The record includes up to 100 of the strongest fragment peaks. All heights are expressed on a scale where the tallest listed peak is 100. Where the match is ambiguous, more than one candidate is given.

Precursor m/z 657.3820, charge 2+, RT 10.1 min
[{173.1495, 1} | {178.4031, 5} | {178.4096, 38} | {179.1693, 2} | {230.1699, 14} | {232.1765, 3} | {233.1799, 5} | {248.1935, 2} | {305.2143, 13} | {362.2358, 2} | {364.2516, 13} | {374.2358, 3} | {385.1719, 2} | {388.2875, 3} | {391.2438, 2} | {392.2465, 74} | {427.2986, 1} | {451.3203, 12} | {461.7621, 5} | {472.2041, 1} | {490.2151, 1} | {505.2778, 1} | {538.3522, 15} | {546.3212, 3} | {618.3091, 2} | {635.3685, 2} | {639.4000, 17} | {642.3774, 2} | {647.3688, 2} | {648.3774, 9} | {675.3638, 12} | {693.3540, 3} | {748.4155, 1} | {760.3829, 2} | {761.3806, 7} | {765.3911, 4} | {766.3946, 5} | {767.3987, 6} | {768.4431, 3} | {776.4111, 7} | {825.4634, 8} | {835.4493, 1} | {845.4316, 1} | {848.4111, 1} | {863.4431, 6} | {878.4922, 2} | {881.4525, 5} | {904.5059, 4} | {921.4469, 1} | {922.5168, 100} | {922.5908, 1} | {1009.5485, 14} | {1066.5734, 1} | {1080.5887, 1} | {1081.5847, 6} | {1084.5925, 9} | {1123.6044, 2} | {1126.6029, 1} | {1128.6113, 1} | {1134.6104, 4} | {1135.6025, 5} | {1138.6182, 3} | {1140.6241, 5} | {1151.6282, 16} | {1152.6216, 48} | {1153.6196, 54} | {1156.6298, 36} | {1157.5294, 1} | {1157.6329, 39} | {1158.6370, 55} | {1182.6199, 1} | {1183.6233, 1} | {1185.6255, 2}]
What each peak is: 451.32 [y1], 538.35 [y2], 639.40 [y3], 768.44 [y4], 825.46 [y5], 922.52 [y6], 461.76 [y6^2], 392.25 [b1], 546.32 [b3], 675.36 [b4], 776.41 [b5], 863.44 [b6], 904.51 [y6-H2O], 845.43 [b6-H2O], 364.25 [a1], 647.37 [a4], 748.42 [a5], 835.45 [a6], 648.38 [precursor-H2O^2], 385.17 [internal PGET], 472.20 [internal PGETS], 305.21 [whole tag]
Likeliest peptide: (+304.21)-SPGETSK(+304.21) (85%); anything else (15%)
Modifications: a TMTpro tag on the N-terminus and a TMTpro tag on K7
Chemical formula: C44[13C]14H98N10[15N]4O19
Monoisotopic mass: 1312.7484 Da

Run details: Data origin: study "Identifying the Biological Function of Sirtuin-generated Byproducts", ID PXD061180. The sample comes from Homo sapiens. Recorded for this sample: strain: HCT116; material: cell lysate; extract: soluble fraction after 48-58 °C heat gradient; multiplexed treatments: water control, O-acetyl-ADP-ribose, ADP-ribose, nicotinamide, NAD, AMP (1 mM each). Protease used: trypsin. Spectra were recorded on Orbitrap Fusion Lumos using HCD fragmentation.